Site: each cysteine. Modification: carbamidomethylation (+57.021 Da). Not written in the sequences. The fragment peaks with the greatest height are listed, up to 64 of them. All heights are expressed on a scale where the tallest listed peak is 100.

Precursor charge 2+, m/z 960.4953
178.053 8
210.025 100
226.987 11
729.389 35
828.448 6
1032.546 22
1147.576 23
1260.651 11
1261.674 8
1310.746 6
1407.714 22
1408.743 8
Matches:
  EGINVFLDGFVPTENLR	90%
Modified residues: none | Elemental formula: C87H134N22O27 | Monoisotopic mass: 1918.9789 Da | Bonds covered: 6 of 16 | Precursor neutral mass: 1918.976 Da | Residues the ladder does not order: E1-V5, G9-F10, P12-R17
Assignments: 729.389 = y6 | 828.448 = y7 | 1032.546 = y9 | 1147.576 = y10 | 1260.651 = y11 | 1407.714 = y12

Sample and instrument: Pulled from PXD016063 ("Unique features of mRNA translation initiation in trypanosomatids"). The study covers Leishmania tarentolae and Trypanosoma cruzi strain CL Brener. Protease: trypsin. Instrument = Q Exactive.